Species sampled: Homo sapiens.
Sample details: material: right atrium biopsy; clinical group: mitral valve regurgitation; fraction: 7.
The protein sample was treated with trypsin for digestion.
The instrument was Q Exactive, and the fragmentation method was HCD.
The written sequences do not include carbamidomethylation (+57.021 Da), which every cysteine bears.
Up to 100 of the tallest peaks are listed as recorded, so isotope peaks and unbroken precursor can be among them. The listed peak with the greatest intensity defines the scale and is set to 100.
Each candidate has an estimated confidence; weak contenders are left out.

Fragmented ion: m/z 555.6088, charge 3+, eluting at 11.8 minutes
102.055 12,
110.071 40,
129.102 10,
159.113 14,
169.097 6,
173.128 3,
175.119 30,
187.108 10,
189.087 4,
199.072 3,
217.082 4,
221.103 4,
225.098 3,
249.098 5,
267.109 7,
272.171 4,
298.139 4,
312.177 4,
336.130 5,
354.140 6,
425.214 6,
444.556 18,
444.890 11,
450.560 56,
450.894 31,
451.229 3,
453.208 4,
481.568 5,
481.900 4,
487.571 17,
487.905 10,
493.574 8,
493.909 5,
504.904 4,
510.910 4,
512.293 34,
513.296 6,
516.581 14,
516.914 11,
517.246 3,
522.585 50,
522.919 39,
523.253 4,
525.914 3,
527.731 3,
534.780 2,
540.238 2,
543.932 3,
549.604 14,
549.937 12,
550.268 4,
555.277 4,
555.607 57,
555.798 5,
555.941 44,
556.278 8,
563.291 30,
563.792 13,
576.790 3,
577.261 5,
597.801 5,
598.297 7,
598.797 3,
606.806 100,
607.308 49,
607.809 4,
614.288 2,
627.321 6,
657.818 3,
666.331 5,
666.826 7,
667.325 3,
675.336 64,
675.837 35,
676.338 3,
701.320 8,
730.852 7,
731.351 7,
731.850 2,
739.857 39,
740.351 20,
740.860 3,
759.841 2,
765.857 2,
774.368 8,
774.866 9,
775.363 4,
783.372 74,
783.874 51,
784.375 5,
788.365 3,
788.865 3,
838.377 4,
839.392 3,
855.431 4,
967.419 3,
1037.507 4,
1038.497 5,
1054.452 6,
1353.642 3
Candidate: VSEHSGGRDLDSLHR, 99%
Monoisotopic mass: 1663.8026 Da
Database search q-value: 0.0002
Protein: Thioredoxin domain-containing protein 5 (TXNDC5, Q8NBS9)
Position in protein: 408-422
Species: Homo sapiens
Fragment annotation: 606.806 [y11^2], 783.372 [y14^2], 675.336 [y12^2], 555.607 [prec^3], 450.560 [y12^3], 783.874 [y14^2 M+1], 522.585 [y14^3], 607.308 [y11^2 M+1], 555.941 [prec^3 M+1], 110.071 [immonium H], 739.857 [y13^2], 522.919 [y14^3 M+1], 675.837 [y12^2 M+1], 512.293 [y4], 450.894 [y12^3 M+1], 563.291 [y10^2], 175.119 [y1], 549.604 [prec-H2O^3], 159.113 [a2], 563.792 [y10^2 M+1], 549.937 [prec-H2O^3 M+1], 102.055 [immonium E], 187.108 [b2], 774.866 [y14-NH3^2], 556.278 [prec^3 M+2], 774.368 [y14-H2O^2], 493.574 [y13^3], 730.852 [y13-H2O^2], 267.109 [int(EH)], 666.826 [y12-NH3^2], 731.351 [y13-H2O^2 M+1], 598.297 [y11-NH3^2], 169.097 [b2-H2O], 354.140 [int(SEH)], 425.214 [a4], 627.321 [y5], 513.296 [y4 M+1], 597.801 [y11-H2O^2], 577.261 [b11^2], 784.375 [y14^2 M+2], 493.909 [y13^3 M+1], 1038.497 [b10], 336.130 [int(SEH-H2O)], 666.331 [y12-H2O^2], 249.098 [int(EH-H2O)], 453.208 [b4], 298.139 [b3-H2O], 523.253 [y14^3 M+2], 775.363 [y14-NH3^2 M+1], 855.431 [y7], 189.087 [int(SE-CO)], 607.809 [y11^2 M+2], 312.177 [y2], 550.268 [prec-H2O^3 M+2], 217.082 [int(SE)], 676.338 [y12^2 M+2], 451.229 [y12^3 M+2], 598.797 [y11-NH3^2 M+1], 1353.642 [b13], 667.325 [y12-NH3^2 M+1], 225.098 [int(HS)], 199.072 [int(SE-H2O)], 534.780 [y9^2], 731.850 [y13-H2O^2 M+2], 540.238 [b5]